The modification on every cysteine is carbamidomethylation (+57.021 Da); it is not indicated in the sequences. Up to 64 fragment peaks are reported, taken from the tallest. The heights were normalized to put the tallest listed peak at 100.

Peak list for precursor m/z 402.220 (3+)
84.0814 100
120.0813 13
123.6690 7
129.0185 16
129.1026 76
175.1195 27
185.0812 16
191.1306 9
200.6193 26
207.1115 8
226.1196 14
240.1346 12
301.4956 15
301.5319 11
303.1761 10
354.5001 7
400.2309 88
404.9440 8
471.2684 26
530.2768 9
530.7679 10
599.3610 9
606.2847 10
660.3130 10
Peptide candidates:
* KQSFDKAPQR | very high, 99%
Mods: none; Chemical formula: C52H85N17O16; Calculated mass: 1203.6360 Da; Explained intensity: 63%; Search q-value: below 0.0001; Observed mass: 1203.638 Da
Fragment ions: imm K-NH3 (84.0814); imm F (120.0813); y(1) (175.1195); y(3)(2+) (200.6193); int. PQ (226.1196); b(2)-NH3 (240.1346); y(2) (303.1761); y(3) (400.2309); y(4) (471.2684); y(5) (599.3610); b(5) (606.2847)

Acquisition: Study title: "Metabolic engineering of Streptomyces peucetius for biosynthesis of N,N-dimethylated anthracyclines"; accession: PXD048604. The specimen is from Streptomyces peucetius subsp. caesius. Proteolytic enzyme: trypsin. Instrument = Q Exactive HF; fragmentation = HCD.